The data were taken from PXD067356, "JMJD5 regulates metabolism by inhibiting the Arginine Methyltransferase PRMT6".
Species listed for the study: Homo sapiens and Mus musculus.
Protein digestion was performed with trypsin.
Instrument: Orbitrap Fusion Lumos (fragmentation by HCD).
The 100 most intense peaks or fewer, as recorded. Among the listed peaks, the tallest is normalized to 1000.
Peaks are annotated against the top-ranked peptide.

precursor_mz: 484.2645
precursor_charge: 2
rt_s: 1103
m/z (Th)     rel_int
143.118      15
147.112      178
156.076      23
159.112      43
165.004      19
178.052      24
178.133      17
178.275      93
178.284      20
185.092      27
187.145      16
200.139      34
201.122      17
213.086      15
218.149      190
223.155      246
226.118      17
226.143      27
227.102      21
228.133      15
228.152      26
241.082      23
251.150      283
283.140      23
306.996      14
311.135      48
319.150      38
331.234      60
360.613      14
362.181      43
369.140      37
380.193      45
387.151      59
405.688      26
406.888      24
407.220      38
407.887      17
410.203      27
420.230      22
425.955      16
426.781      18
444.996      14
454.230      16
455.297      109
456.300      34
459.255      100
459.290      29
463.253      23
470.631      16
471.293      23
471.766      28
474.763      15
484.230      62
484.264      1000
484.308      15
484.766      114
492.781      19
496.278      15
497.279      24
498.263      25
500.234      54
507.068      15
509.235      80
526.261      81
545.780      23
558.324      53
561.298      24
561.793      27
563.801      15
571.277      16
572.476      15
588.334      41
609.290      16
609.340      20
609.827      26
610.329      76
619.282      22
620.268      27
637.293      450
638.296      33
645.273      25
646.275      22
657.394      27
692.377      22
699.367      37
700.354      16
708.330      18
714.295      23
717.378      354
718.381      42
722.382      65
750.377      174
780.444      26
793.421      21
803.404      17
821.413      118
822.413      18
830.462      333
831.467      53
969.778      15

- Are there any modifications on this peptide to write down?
  None to report.

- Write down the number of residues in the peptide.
  8 residues.

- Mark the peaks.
  y1 at 147.112, y2 at 218.149, y3 at 331.234, y4 at 459.290, y5 at 588.334, y6 at 717.378, y7 at 830.462, b2 at 251.150, b3 at 380.193, b4 at 509.235, b5 at 637.293, b5^2 at 319.150, b6 at 750.377, b7 at 821.413, y2-18 at 200.139, y2-17 at 201.122, y6-18 at 699.367, y6-17 at 700.354, y7-17^2 at 407.220, b3-18 at 362.181, b5-18 at 619.282, b5-17 at 620.268, b7-18 at 803.404, a2 at 223.155, a6 at 722.382, a7 at 793.421, precursor^2 at 484.264, int. EEQ-18 at 369.140, int. EEQ at 387.151, int. LEEQ at 500.234, precursor^2 iso1 at 484.766, b5 iso1 at 638.296, y6 iso1 at 718.381, b7 iso1 at 822.413, y7 iso1 at 831.467

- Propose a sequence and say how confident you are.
  HLEEQIAK
Match confidence: secure, 99%

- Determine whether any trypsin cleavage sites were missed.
  Missed cleavages: none.

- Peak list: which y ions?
  y1, y2, y3, y4, y5, y6 and y7.

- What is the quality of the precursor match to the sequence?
  With a calculated m/z of 484.2640, the error comes to +1.0 ppm.